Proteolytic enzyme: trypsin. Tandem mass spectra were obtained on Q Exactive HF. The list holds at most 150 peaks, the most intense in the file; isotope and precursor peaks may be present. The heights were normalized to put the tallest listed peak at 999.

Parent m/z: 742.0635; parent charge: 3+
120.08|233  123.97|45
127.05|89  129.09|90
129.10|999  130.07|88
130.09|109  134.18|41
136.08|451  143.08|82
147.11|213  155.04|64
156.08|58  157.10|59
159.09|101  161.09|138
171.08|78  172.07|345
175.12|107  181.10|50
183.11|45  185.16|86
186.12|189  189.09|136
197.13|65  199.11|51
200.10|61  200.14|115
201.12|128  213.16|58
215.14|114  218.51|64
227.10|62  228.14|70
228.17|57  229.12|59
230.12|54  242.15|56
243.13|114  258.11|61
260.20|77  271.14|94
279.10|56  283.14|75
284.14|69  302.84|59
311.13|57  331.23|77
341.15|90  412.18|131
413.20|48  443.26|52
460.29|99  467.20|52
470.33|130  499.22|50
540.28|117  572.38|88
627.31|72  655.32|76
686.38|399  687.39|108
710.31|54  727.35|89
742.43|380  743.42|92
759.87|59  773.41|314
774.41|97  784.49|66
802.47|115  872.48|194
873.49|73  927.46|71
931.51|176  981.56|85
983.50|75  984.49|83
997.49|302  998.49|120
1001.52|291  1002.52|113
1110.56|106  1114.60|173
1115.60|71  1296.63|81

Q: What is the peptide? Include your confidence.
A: GNVGKPWGSNIIEVSPENAKK
Confidence: confident, 99%
Could also be: none found

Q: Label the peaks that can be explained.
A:
147.11,y1 +K
460.29,y4 +NAK
686.38,y6 +PE
773.41,y7 +S
872.48,y8 +V
1001.52,y9 +E
1114.60,y10 +I
172.07,b2 +GN
271.14,b3 +V
997.49,b10
1110.56,b11 +I
129.10,y1-H2O
130.09,y1-NH3
443.26,y4-NH3
983.50,y9-H2O
984.49,y9-NH3
155.04,b2-NH3
311.13,b4-NH3
341.15,internal PEN
412.18,internal PENA
413.20,internal EVSP
540.28,internal PENAK
655.32,internal PWGSNI
159.09,W immonium
687.39,y6 M+1
873.49,y8 M+1
998.49,b10 M+1
1002.52,y9 M+1
1115.60,y10 M+1

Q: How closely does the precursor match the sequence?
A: Computed m/z 742.0622, giving +1.7 ppm error.